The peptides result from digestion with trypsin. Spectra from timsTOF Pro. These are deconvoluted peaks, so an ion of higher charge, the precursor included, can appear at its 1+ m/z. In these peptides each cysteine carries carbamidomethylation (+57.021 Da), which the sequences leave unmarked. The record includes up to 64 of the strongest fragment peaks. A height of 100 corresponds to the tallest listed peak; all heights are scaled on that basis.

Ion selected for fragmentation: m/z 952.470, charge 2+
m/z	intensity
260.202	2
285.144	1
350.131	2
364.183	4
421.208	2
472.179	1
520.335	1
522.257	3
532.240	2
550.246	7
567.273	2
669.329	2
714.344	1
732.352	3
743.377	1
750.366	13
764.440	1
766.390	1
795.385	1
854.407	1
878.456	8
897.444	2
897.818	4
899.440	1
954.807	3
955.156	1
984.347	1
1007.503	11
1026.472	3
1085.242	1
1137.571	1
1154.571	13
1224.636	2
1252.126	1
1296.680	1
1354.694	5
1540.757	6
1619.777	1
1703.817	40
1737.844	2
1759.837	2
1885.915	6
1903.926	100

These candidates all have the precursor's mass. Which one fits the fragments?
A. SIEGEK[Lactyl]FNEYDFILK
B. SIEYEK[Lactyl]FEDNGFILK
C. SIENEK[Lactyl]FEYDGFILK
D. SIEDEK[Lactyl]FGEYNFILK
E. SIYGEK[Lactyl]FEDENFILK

E, SIYGEK[Lactyl]FEDENFILK.

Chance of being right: 90%
Ions assigned:
- 364.183: b3
- 421.208: b4
- 522.257: a5
- 532.240: b5-H2O
- 550.246: b5
- 669.329: y10-NH3++
- 732.352: b6-H2O
- 750.366: b6
- 878.456: y7
- 897.444: b7
- 1007.503: y8
- 1026.472: b8
- 1154.571: y9
- 1354.694: y10
- 1540.757: y12
- 1703.817: y13
- 1903.926: precursor